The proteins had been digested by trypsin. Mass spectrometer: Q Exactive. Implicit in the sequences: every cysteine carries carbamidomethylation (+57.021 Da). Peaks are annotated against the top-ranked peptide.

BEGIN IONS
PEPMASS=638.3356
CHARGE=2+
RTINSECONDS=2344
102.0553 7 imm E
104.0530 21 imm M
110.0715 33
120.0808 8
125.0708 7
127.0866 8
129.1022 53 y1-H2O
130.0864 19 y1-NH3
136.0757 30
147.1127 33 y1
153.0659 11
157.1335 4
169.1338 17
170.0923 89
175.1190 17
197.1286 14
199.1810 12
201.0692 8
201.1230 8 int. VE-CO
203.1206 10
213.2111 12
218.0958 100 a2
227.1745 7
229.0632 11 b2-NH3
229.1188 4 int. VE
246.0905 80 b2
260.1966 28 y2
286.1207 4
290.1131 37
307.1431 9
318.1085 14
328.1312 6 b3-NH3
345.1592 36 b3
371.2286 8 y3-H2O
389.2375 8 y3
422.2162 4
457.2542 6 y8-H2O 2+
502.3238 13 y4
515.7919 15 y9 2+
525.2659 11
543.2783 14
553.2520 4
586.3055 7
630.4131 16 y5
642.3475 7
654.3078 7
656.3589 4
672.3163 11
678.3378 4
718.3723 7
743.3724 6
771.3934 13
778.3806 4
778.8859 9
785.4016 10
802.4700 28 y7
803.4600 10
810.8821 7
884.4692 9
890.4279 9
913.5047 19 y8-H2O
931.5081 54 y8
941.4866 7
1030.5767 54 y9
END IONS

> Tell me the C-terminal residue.
Lysine (K)

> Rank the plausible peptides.
NMVEGDKLELK (0.99)

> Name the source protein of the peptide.
Ig-like domain-containing protein (DPMN_056128, A0A9D4CT25), residues 162 to 172.

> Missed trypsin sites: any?
It contains 1, located after K7.